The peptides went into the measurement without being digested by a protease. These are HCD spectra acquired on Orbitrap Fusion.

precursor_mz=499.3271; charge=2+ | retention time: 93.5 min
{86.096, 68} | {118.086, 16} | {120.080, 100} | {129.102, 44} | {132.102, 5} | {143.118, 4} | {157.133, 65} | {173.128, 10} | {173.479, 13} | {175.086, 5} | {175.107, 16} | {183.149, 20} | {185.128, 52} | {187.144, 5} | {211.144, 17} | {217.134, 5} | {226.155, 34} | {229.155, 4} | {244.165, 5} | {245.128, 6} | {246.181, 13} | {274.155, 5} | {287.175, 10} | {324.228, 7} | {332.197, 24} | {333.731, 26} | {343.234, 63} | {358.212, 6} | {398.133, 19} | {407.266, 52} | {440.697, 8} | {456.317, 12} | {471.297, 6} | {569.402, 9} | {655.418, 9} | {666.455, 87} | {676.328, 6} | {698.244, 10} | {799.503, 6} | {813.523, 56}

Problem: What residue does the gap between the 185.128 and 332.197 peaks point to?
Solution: The interval measures 147.069 and matches phenylalanine (F), residue mass 147.068.

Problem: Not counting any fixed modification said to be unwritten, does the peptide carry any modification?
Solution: No, none to report.

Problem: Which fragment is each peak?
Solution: y1 +V 118.09, y2 +K 246.18, y3 +P 343.23, y4 +L 456.32, y5 +L 569.40, y6 +P 666.46, y6^2+ 333.73, y7 +F 813.52, y7^2+ 407.27, b2 +AL 185.13, b3 +F 332.20, b6 +PLL 655.42, y2-17 229.16, a2 157.13, internal-PL-28 183.15, internal-PL 211.14, internal-FP-28 217.13, internal-PK 226.16, internal-FP 245.13, internal-PLL 324.23, internal-LFP 358.21, internal-LFPL 471.30, imm. L/I 86.10, imm. F 120.08

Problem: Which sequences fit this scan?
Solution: ALFPLLPKV (prob. 99%)

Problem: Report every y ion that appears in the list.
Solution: y1, y2, y3, y4, y5, y6 and y7.

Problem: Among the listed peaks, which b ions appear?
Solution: b2, b3 and b6.

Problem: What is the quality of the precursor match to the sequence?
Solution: Theoretical m/z = 499.3259, thus error = +2.5 ppm.

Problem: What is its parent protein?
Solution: E3 SUMO-protein ligase ZBED1 (ZBED1, O96006), residues 596 to 604.